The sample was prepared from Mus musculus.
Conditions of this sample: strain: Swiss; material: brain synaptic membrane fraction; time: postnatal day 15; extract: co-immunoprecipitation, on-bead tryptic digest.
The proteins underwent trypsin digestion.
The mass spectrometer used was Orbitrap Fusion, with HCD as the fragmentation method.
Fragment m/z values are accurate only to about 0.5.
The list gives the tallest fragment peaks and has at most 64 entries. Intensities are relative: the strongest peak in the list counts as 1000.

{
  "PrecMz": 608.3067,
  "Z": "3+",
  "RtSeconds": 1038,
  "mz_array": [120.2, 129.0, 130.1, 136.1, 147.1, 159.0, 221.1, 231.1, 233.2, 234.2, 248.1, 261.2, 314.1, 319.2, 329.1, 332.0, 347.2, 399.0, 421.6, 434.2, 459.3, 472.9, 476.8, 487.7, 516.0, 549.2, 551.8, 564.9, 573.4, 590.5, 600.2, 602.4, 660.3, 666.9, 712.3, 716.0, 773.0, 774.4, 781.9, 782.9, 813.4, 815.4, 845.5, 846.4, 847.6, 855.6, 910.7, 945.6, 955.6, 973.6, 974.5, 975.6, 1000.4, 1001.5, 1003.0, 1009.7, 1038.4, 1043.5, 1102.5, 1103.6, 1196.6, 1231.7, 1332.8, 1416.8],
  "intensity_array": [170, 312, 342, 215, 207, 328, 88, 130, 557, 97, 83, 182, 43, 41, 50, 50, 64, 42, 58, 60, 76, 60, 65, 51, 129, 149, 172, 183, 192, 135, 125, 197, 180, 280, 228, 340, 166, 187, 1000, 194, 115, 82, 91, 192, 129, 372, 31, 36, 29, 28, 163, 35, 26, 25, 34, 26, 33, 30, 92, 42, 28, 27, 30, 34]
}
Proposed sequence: LFTETEKEANSPESLK
Certainty: almost certain
Not ruled out: n/a
Mods: none | Chemical formula: C79H127N19O30 | Precursor error: -0.7 ppm | Bond coverage: 12 of 15 | Protein match: Synaptotagmin-4 (Syt4, P40749) | Organism: Mus musculus | Precursor neutral mass: 1821.898 Da
Labelled peaks: 120.2 is immonium F; 129.0 is y(1)-H2O; 130.1 is y(1)-NH3; 147.1 is y(1); 233.2 is a(2); 261.2 is b(2); 329.1 is y(3)-H2O; 347.2 is y(3); 459.3 is y(4)-NH3; 487.7 is y(9)^2; 551.8 is y(10)^2; 573.4 is y(5); 602.4 is parent-H2O^3; 660.3 is y(6); 666.9 is y(12)^2; 773.0 is y(14)-H2O^2; 774.4 is y(7); 781.9 is y(14)^2; 845.5 is y(8); 846.4 is y(15)-H2O^2; 855.6 is y(15)^2; 974.5 is y(9); 975.6 is y(9) M+1; 1102.5 is y(10); 1103.6 is y(10) M+1; 1231.7 is y(11); 1332.8 is y(12)